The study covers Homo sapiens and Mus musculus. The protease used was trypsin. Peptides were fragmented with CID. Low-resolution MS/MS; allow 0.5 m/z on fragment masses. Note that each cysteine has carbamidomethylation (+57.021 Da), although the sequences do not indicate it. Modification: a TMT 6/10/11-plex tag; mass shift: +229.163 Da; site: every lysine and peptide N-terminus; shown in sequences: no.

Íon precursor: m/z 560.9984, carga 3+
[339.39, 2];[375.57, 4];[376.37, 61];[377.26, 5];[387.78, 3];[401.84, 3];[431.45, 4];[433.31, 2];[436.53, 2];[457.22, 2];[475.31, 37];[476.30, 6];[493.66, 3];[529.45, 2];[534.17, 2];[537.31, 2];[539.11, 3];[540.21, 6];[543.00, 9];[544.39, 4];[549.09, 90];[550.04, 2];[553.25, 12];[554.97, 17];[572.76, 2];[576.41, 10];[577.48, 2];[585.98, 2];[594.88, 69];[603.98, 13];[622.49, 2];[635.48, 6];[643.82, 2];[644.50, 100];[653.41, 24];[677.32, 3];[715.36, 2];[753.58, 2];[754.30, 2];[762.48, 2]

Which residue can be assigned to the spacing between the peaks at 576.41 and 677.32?
The gap is 100.91, which matches threonine (T), residue mass 101.05.

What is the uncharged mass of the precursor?
From (m/z − 1.00728) × 3 we get 1679.973 Da.

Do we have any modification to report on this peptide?
None.

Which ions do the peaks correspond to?
y1+ +K at 376.37 | y2+ +V at 475.31 | y3+ +T at 576.41 | y4+ +T at 677.32 | b4+ at 644.50 | b5+ +A at 715.36 | b6++ +S at 401.84 | b9++ +SDT at 553.25 | b10++ +T at 603.98 | b11++ +V at 653.41 | b10-H2O++ at 594.88 | p-H2O+++ at 554.97 | y1+ iso1 at 377.26 | y2+ iso1 at 476.30 | y3+ iso1 at 577.48

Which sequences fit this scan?
TLISASSDTTVK
ID confidence: firm, 99%

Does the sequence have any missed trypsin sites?
No site was missed.

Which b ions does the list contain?
b4, b5, b6, b9, b10 and b11.

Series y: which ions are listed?
y1, y2, y3 and y4.

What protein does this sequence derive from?
WD repeat-containing protein 48 (WDR48, Q8TAF3, Homo sapiens), residues 89 to 100; it is shared, with other genes numbering 1.